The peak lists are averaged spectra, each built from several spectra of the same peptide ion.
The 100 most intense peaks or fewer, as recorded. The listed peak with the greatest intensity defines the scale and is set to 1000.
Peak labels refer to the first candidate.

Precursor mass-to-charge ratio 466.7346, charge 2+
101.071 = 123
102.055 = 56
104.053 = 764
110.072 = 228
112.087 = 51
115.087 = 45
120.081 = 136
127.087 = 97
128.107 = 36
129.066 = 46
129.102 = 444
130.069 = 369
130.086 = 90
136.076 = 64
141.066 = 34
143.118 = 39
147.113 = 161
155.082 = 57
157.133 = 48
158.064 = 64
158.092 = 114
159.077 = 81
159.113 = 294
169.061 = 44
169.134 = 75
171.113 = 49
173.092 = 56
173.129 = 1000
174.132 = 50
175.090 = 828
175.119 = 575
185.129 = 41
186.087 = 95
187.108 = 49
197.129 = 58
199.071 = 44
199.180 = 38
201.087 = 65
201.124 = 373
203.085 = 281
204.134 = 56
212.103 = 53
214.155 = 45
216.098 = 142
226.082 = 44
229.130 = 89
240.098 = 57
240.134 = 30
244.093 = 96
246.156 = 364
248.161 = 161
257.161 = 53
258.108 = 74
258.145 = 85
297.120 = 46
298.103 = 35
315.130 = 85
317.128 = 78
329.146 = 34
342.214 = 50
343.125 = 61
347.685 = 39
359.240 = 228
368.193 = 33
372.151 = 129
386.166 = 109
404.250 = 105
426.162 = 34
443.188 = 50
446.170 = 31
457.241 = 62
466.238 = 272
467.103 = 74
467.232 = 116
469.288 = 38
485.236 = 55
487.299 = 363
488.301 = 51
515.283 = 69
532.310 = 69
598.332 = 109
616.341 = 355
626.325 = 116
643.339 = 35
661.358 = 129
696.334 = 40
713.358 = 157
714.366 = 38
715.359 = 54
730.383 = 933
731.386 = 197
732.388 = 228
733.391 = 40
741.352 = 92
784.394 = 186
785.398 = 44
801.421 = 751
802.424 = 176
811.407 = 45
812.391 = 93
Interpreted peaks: 175.119 = y1 +R | 246.156 = y2 +A | 359.240 = y3 +I | 487.299 = y4 +Q | 616.341 = y5 +E | 730.383 = y6 +N | 801.421 = y7 +A | 203.085 = b2 +MA | 317.128 = b3 +N | 446.170 = b4 +E | 158.092 = y1-NH3 | 229.130 = y2-NH3 | 342.214 = y3-NH3 | 469.288 = y4-H2O | 598.332 = y5-H2O | 713.358 = y6-NH3 | 784.394 = y7-NH3 | 175.090 = a2 | 157.133 = int(IA-CO) | 185.129 = int(IA) | 186.087 = int(AN) | 216.098 = int(NE-CO) | 226.082 = int(NE-H2O) | 240.098 = int(EQ-H2O) | 244.093 = int(NE) | 258.108 = int(EQ) | 297.120 = int(ANE-H2O) | 315.130 = int(ANE) | 372.151 = int(NEQ) | 443.188 = int(ANEQ) | 485.236 = int(NEQI) | 101.071 = immonium Q | 102.055 = immonium E | 104.053 = immonium M | 112.087 = immonium R-NH3 | 488.301 = y4 isotope | 714.366 = y6-NH3 isotope | 731.386 = y6 isotope | 785.398 = y7-NH3 isotope | 802.424 = y7 isotope
Interpretation: MANEQIAR
Certainty: 0.99
Theoretical neutral mass: 931.4546 Da; Explained intensity: 55%; Cleavages seen: 7 of 7; Residues the ladder does not order: none

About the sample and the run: Sampled organism(s): Escherichia coli. Ions fragmented via HCD.